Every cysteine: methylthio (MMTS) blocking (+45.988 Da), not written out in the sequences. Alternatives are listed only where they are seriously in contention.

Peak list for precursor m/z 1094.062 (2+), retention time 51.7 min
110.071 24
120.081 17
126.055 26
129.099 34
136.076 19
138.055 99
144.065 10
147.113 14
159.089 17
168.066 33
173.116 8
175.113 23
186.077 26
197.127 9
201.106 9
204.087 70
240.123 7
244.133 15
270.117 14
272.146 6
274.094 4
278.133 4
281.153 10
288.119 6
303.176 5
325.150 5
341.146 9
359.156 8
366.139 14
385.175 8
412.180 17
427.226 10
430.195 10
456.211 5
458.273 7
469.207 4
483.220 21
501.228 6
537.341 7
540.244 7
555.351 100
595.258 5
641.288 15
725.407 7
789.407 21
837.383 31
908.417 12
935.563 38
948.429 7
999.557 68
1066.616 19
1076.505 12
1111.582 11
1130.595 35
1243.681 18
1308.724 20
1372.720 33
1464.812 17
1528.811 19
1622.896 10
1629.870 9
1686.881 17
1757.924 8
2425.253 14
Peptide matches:
1. GTEAAAGTGVEIMPISM(ox)PPTLK (prob. 0.99)
Mods: oxidation on M17
Molecular formula: C94H159N23O32S2
Calculated monoisotopic mass: 2186.0963 Da
Intensity explained: 41%
Bond coverage: 13 of 21
Source protein: Thyroxine-binding globulin (EOD39_13583, A0A662YNS4)
Residues: 367-388
Order not fixed by the main ion series: G1-E3, G9-V10, P14-I15, S16-M17, P18-L21
Peak annotations:
y1: 147.113
b3: 288.119
b4-H2O: 341.146
b4: 359.156
b5-H2O: 412.180
b5: 430.195
b6-H2O: 483.220
b6: 501.228
y5-H2O: 537.341
b7-H2O: 540.244
y5: 555.351
b8-H2O: 641.288
y7: 789.407
y9: 999.557
y10: 1130.595
y11: 1243.681
y12-CH4SO: 1308.724
y12: 1372.720
y14-CH4SO: 1464.812
y14: 1528.811
y15: 1629.870
y16: 1686.881
y17: 1757.924

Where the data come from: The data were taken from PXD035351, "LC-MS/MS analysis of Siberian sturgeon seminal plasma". This one is from Acipenser baerii. Proteomic characterisation of seminal plasma from mature male Siberian sturgeon after hormone-induced spermiation, combining gel-free LC-MS/MS with 2DE and blue native/SDS-PAGE. There are no experimental groups; six males were sampled and each sample was acquired over several MS1 scan ranges. Seminal plasma by double centrifugation, 3 kDa concentration; TCEP reduction, MMTS alkylation, trypsin digestion, HLB desalting; Evosep One with C18 column, Orbitrap Exploris 480 DDA HCD, four MS1 ranges (350-600, 600-800, 800-1400, 350-1400 m/z). Sample conditions: material: seminal plasma; treatment: LH-RH injection. Proteins were cut into peptides with trypsin. MS used: Orbitrap Exploris 480.